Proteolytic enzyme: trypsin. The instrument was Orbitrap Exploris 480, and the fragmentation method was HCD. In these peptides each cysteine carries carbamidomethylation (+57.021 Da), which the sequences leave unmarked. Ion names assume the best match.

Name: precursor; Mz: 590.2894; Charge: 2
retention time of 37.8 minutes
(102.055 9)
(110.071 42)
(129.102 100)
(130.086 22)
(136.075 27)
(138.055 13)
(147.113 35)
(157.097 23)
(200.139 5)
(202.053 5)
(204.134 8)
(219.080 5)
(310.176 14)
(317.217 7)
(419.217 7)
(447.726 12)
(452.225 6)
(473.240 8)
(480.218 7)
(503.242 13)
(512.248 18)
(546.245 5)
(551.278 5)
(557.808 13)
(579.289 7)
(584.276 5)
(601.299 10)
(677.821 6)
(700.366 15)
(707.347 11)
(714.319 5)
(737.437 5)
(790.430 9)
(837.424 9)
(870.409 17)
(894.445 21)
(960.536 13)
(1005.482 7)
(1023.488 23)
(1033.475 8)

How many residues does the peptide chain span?
Length: 10 residues.

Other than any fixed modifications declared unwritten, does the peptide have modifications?
Modifications to report: none.

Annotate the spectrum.
  147.113 y_1 +K
  310.176 y_2 +Y
  473.240 y_3 +Y
  601.299 y_4 +Q
  700.366 y_5 +V
  837.424 y_6 +H
  419.217 y_6^2
  894.445 y_7 +G
  447.726 y_7^2
  1023.488 y_8 +E
  512.248 y_8^2
  157.097 b_2 +GV
  480.218 b_5 +EGH
  579.289 b_6 +V
  707.347 b_7 +Q
  870.409 b_8 +Y
  1033.475 b_9 +Y
  130.086 y_1-17
  584.276 y_4-17
  1005.482 y_8-18
  503.242 y_8-18^2
  129.102 a_2
  452.225 a_5
  102.055 Imm-E
  110.071 Imm-H
  136.075 Imm-Y

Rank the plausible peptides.
GVEGHVQYYK
Posterior probability: 90%

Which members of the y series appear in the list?
y1, y2, y3, y4, y5, y6, y7 and y8.

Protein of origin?
DUF3298 domain-containing protein (DWX27_00910, A0AAQ0LTD3, Bacteroides intestinalis), residues 148 to 157; it is shared, with other genes numbering 5.

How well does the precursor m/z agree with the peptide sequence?
Calculation gives m/z 590.2933, hence an error of -6.6 ppm.

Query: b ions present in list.
b2, b5, b6, b7, b8 and b9.